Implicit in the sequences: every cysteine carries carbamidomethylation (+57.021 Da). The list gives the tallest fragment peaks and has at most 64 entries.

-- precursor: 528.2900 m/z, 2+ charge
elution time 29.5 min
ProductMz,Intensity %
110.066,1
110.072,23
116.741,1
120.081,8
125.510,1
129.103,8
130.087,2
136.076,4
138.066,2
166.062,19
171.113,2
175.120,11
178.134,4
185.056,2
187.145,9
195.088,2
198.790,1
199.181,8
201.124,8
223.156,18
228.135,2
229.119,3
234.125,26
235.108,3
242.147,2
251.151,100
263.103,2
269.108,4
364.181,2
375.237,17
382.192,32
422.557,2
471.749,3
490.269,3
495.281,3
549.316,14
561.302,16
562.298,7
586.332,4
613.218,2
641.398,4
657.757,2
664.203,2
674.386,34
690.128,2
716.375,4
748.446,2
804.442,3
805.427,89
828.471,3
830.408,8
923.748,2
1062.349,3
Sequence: LHMIADTVR - 0.99
PTMs: none
Calculated mass: 1054.5593 Da
Explained intensity: 67%
Cleavages seen: 7 of 8
Protein: Rap guanine nucleotide exchange factor 5 (RAPGEF5, Q92565)
Stretches of unproven order: T7-V8
Assigned peaks: 251.151 b2, 805.427 y7, 674.386 y6, 382.192 b3, 110.072 imm(H), 223.156 a2, 375.237 y3, 561.302 y5, 175.120 y1, 201.124 internal TV, 269.108 internal HM, 471.749 y8(2+), 490.269 y4, 495.281 b4, 364.181 b3-H2O

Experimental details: The analysed material came from Homo sapiens. Protease used: trypsin. Note that fragmentation was by HCD.